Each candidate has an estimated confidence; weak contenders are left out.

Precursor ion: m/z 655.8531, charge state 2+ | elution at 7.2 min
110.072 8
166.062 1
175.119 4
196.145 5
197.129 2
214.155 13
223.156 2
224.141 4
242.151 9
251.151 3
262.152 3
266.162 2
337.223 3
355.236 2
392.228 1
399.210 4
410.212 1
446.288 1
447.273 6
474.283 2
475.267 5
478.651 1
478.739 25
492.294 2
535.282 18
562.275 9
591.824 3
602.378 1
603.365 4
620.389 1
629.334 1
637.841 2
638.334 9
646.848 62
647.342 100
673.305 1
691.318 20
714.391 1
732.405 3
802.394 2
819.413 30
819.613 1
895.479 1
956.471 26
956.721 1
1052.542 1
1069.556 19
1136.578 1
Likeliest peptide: QILHKEYHSR
Posterior probability: 0.50
Not ruled out: QLLHKEYHSR 0.50
Labelled peaks, taking the likeliest candidate:
mz,ion
647.342,p-NH3++
646.848,p-H2O++
819.413,y6
956.471,y7
478.739,y7++
691.318,y5
1069.556,y8
535.282,y8++
214.155,a2
562.275,y4
242.151,b2
110.072,immonium H
475.267,b4-NH3
224.141,b2-H2O
399.210,y3
175.119,y1
603.365,b5-NH3
337.223,b3-H2O
591.824,y9++
251.151,internal-LH
262.152,y2
732.405,b6-NH3
355.236,b3
492.294,b4
266.162,internal-HK
474.283,b4-H2O
802.394,y6-NH3
223.156,internal-LH-CO
673.305,y5-H2O
620.389,b5
1136.578,b9
602.378,b5-H2O
410.212,y6++

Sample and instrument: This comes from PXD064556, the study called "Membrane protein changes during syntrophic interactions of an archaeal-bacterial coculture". Organisms in this study: Nitratidesulfovibrio vulgaris str. Hildenborough and Methanococcus maripaludis S2. The digest was prepared with trypsin. Fragmentation by HCD; spectra measured on Orbitrap Exploris 480.